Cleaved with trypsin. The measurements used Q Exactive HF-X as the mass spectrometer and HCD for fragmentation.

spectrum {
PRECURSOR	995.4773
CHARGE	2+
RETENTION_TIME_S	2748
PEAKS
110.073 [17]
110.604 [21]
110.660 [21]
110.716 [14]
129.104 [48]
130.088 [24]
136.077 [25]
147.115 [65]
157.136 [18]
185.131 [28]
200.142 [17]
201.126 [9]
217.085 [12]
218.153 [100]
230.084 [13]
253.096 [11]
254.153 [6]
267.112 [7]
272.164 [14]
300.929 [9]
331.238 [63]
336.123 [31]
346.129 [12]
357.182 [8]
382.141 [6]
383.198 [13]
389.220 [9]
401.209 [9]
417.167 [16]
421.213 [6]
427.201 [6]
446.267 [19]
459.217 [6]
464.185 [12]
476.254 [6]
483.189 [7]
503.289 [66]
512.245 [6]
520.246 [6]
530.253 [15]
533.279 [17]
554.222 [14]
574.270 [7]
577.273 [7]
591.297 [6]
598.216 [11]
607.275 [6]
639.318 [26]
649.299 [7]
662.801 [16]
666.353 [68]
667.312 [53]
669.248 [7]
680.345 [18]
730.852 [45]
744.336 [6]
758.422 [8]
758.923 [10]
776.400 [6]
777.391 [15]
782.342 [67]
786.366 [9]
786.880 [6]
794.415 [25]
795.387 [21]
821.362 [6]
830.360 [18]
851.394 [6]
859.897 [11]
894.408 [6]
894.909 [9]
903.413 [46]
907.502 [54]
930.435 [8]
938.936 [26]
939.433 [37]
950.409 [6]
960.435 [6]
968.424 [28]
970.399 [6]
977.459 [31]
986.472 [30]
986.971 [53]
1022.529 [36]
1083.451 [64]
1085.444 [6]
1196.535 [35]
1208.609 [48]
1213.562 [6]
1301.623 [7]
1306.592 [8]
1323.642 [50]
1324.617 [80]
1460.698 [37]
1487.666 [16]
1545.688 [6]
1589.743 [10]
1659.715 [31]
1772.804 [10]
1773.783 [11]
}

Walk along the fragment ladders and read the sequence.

Taking the precursor at m/z 995.4773 with its charge of 2+, we get a neutral mass of 1988.940 Da.

The y-ion series, read from the C-terminus, with a start of 19.018 (water plus a proton):
y1 147.115: +128.097 = K
y2 218.153: +71.038 = A
y3 331.238: +113.085 = L/I
y4 446.267: +115.029 = D
y5 503.289: +57.022 = G
y6 666.353: +163.064 = Y
y7 794.415: +128.062 = Q
y8 907.502: +113.087 = L/I
y9 1022.529: +115.027 = D
y10 1208.609: +186.080 = W
y11 1323.642: +115.033 = D
y12 1460.698: +137.056 = H
y13 1589.743: +129.045 = E
Remaining mass between the last y ion and MH+: 400.20 = a gap that this step does not resolve

b series | from N-terminus | start H+ (1.007):
b2 185.131: +184.124 = tentatively A + L/I, order unknown
b3 272.164: +87.033 = S
b4 401.209: +129.045 = E
b5 530.253: +129.044 = E
b6 667.312: +137.059 = H
b7 782.342: +115.030 = D
b8 968.424: +186.082 = W
b9 1083.451: +115.027 = D
b10 1196.535: +113.084 = L/I
b12 1487.666: +291.131 = tentatively Q + Y, order unknown
b14 1659.715: +172.049 = tentatively D + G, order unknown
b15 1772.804: +113.089 = L/I
From the final b ion to the whole peptide (MH+ minus water): 199.13 = tentatively A + K, order unknown

Partial sequence: <184.124>SEEHDWDLQYGDLAK. Mass does not tell L from I, so L stands for either.

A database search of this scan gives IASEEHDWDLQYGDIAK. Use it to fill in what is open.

The gap of 184.124 is IA, calculated 184.121.
Whole peptide: calculated 1988.912 Da, measured 1988.940.

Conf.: almost certain
Peak labels:
ion	m/z
immonium H	110.073
y1-H2O	129.104
y1-NH3	130.088
immonium Y	136.077
y1	147.115
a2	157.136
b2	185.131
y2-H2O	200.142
y2-NH3	201.126
int(SE)	217.085
y2	218.153
int(HD)	253.096
b3-H2O	254.153
int(EH)	267.112
b3	272.164
y3	331.238
int(YGD)	336.123
int(SEE)	346.129
int(DLQ)	357.182
int(EHD)	382.141
b4-H2O	383.198
b4	401.209
int(ASEE)	417.167
y4	446.267
int(QYGD)	464.185
int(SEEH)	483.189
y5	503.289
b5-H2O	512.245
int(DLQY)	520.246
b5	530.253
a6	639.318
b6-H2O	649.299
b11++	662.801
y6	666.353
b6	667.312
y12++	730.852
b12++	744.336
y7-H2O	776.400
y7-NH3	777.391
b7	782.342
y13-H2O++	786.366
y7	794.415
b14-H2O++	821.362
b14++	830.360
y14++	859.897
y15-H2O++	894.408
y15-NH3++	894.909
y15++	903.413
y8	907.502
y16++	938.936
y16++ isotope	939.433
b8-H2O	950.409
b8	968.424
precursor-H2O++	986.472
precursor-NH3++	986.971
y9	1022.529
b9	1083.451
b10	1196.535
y10	1208.609
b11-H2O	1306.592
y11	1323.642
y12	1460.698
b12	1487.666
y13	1589.743
b14	1659.715
b15	1772.804